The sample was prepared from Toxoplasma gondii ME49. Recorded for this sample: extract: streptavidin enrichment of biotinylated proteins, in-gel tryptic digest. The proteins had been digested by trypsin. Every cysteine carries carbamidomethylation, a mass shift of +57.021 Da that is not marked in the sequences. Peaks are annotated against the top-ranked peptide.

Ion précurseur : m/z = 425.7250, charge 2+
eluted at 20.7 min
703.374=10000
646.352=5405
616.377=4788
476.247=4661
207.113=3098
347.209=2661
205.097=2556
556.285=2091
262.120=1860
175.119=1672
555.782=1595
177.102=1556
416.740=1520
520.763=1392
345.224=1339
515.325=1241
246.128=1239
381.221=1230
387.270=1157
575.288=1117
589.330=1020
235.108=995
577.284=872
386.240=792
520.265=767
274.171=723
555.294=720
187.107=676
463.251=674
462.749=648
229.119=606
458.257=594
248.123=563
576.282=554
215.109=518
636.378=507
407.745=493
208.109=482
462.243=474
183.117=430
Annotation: 175.119 y(1); 177.102 a(2); 205.097 b(2); 262.120 b(3); 476.247 y(4); 589.330 y(5); 646.352 y(6); 703.374 y(7)
Proposed sequence: FGGIETAR
Chance of being right: 0.99
Chemical formula: C37H59N11O12
Precursor mass error: +1.2 ppm
Explained intensity: 44%
Cleavages seen: 5 of 7
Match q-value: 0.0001
Protein match: AP2 domain transcription factor AP2XI-3 (AP2XI3, S8ERW4)
Species: Toxoplasma gondii
Residues whose order the peaks leave open: E5-A7